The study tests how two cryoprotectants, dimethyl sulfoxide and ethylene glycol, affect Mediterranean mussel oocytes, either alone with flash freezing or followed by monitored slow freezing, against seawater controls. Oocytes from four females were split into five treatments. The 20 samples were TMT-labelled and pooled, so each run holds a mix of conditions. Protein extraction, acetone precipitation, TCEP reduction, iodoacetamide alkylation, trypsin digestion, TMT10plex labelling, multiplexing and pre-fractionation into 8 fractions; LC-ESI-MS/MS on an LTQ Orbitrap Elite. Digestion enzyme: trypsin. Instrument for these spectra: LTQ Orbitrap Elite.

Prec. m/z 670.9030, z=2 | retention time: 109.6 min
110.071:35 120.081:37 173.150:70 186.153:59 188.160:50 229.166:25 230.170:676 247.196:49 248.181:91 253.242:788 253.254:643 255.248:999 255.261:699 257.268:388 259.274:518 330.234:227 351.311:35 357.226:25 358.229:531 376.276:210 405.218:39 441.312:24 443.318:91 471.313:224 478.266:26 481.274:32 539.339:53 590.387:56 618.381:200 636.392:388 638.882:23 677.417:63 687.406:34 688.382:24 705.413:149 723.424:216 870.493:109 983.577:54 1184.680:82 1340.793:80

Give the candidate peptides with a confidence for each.
[TMT6plex]-QIFSPYK[TMT6plex] (99%)

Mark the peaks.
mz,ion
230.170,whole tag
358.229,b1
636.392,y3
330.234,a1
471.313,b2
723.424,y4
376.276,y1
618.381,b3
705.413,b4
870.493,y5
443.318,a2
1340.793,p
677.417,a4
590.387,a3
983.577,y6
539.339,y2
120.081,Imm-F
687.406,b4-H2O
688.382,b4-NH3

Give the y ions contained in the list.
y1, y2, y3, y4, y5 and y6.

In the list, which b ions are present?
b1, b2, b3 and b4.